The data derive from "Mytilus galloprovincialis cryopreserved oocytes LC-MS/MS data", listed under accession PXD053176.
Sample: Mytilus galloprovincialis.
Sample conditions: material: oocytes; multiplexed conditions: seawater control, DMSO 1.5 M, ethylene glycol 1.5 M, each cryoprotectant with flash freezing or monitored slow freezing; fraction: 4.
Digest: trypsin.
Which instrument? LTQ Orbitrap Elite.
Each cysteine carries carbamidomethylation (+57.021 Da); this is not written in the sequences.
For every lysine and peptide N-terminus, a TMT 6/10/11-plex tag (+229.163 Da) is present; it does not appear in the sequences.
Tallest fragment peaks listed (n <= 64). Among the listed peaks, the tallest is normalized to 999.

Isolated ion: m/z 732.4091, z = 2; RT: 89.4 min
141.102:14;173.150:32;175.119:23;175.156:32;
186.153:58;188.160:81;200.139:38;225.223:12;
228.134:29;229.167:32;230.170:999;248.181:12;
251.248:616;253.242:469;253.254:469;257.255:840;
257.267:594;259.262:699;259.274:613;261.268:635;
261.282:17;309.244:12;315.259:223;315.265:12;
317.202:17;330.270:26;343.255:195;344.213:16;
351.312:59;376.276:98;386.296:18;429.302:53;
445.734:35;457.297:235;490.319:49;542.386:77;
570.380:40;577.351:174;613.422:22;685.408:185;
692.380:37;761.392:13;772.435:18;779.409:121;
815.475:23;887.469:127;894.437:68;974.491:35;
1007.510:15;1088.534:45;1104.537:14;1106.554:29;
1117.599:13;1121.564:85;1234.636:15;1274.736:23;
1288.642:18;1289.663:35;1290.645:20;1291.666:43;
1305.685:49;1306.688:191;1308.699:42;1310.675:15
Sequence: LNIDSDSNK [99%]
Precursor error: +0.2 ppm
Matched intensity: 32%
Backbone bonds with an ion: 8 of 8
Source protein: cellulase (MGAL_10B058072, A0A8B6CAT4)
Protein's organism: Mytilus galloprovincialis
Neutral mass: 1462.804 Da
Order not fixed by the main ion series: none
Peak identities:
* 230.17 = whole tag
* 457.30 = b2
* 315.26 = a1
* 343.26 = b1
* 685.41 = b4
* 577.35 = y3
* 887.47 = b6
* 779.41 = y5
* 376.28 = y1
* 1121.56 = y8
* 542.39 = a3
* 894.44 = y6
* 429.30 = a2
* 490.32 = y2
* 1088.53 = b8
* 570.38 = b3
* 692.38 = y4
* 974.49 = b7
* 772.44 = b5
* 1104.54 = y8-NH3
* 761.39 = y5-H2O